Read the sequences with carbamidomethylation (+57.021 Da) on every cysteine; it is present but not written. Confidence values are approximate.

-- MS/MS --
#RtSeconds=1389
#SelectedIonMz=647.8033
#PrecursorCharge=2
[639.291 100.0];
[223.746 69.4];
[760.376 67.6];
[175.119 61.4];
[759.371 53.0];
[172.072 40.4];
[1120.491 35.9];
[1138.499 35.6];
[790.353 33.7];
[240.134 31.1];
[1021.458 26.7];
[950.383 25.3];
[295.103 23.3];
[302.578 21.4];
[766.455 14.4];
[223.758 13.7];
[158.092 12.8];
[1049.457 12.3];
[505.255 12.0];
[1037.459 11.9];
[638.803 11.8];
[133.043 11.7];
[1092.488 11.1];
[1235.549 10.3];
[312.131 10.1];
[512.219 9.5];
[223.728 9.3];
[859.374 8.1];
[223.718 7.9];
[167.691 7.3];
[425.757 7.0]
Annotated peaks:
133.043 immonium C(cam)
158.092 y1-NH3
175.119 y1
505.255 y4
638.803 prec-H2O++
639.291 prec-NH3++
790.353 b7
950.383 b8
1021.458 a9
1037.459 y9
1049.457 b9
1092.488 a10
1120.491 b10
1138.499 y10
Suggested sequence: RTMNASECVAR (confidence 99%)
Elemental formula: C49H87N19O18S2
Bond coverage: 6 of 10
From protein: 97 kDa heat shock protein (KK1_031484, A0A151RWH6)
Position in protein: 349-359
Stretches of unproven order: M3-E7

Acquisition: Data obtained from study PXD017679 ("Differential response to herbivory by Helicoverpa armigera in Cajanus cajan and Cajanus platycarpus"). Species: Cajanus cajan. Sample details: material: leaf. enzyme=trypsin. Instrument | Q Exactive HF.